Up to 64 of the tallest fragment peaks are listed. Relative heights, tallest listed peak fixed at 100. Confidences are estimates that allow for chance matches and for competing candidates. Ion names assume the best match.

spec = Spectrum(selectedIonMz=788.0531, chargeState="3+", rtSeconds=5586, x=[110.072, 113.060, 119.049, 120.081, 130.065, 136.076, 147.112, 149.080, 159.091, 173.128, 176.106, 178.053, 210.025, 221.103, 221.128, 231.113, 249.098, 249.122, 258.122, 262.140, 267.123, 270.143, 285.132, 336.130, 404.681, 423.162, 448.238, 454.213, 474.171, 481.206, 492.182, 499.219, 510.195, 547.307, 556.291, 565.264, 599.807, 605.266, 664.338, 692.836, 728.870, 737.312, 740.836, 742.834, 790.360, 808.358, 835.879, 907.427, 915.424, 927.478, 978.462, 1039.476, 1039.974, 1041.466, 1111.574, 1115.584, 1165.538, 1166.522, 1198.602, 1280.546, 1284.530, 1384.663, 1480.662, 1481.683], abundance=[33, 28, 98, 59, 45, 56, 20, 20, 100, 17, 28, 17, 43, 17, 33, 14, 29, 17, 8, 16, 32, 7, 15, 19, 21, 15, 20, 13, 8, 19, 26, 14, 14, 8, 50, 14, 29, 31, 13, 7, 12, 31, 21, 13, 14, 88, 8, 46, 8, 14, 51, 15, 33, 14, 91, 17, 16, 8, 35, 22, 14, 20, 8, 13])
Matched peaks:
imm H: 110.07
y1+: 147.11
imm W: 159.09
a2+: 221.10
b2+: 249.10
int(AW): 258.12
y2+: 262.14
b3+: 336.13
b8++: 404.68
b4+: 423.16
y4+: 448.24
b9++: 454.21
b5-H2O+: 492.18
b5+: 510.20
y5+: 547.31
y11++: 556.29
y12++: 599.81
b6-H2O+: 605.27
y13++: 692.84
b7+: 737.31
b16++: 790.36
b8+: 808.36
b9+: 907.43
y9+: 927.48
b10+: 978.46
y11+: 1111.57
y12+: 1198.60
Plausible peptides: {"[Gln->pyro-Glu]-QHSSSINAVAWSPSGSHVVSVDK": 0.99}
Molecular formula: C102H156N30O35; Error: +1.1 ppm; Explained intensity: 50%; Cleavages seen: 16 of 22; From protein: Autophagy-related protein 16-1 (ATG16L1, Q676U5)

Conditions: The origin of the sample is Homo sapiens. Sample conditions: material: cultured cells; method: SILAC triplex (light, medium, heavy), Q Exactive HCD DDA; mixed cell types: embryonic stem cells, embryonic stem cell-derived MSC, bone marrow-derived MSC; extract: nuclear protein fraction; fraction: 8. Digestion enzyme: trypsin. Precursors were fragmented using HCD.